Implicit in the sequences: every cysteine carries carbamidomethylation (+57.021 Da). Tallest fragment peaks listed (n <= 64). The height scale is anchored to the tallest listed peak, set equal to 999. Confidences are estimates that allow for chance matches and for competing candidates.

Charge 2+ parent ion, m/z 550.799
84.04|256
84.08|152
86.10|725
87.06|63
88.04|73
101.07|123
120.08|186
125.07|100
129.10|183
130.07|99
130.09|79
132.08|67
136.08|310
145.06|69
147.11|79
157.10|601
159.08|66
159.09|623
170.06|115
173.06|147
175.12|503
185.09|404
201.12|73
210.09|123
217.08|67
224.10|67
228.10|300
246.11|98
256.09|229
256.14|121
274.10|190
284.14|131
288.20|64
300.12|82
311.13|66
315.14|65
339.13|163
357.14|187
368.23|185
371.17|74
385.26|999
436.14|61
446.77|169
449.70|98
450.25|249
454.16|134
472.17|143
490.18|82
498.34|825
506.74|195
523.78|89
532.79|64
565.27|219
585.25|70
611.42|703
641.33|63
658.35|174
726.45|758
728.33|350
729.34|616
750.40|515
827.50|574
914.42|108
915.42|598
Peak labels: 86.10 immonium L/I | 88.04 a1 | 145.06 a2 | 159.08 GT internal | 173.06 b2 | 175.12 y1 | 217.08 TD internal | 246.11 a3 | 256.09 b3-H2O | 274.10 b3 | 288.20 y2 | 357.14 b4-H2O | 368.23 y3-NH3 | 385.26 y3 | 472.17 b5-H2O | 490.18 b5 | 498.34 y4 | 585.25 b6-H2O | 611.42 y5 | 726.45 y6 | 827.50 y7
Putative IDs:
#1 DGTTDILPLR (99%)
PTMs: none
Formula: C47H81N13O17
Theoretical neutral mass: 1099.5873 Da
Source protein: Putative lipoprotein (PBR_1426, D8DVY9)
Position in protein: 916-925
Taxon: Segatella baroniae
Neutral mass: 1099.583 Da
Residues whose order the peaks leave open: D1-G2

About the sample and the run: The biological material was derived from Segatella baroniae B14. Recorded for this sample: strain: B14; material: cells; medium: M2-B. The protease here was trypsin. Spectra from Q Exactive HF, fragmentation method HCD.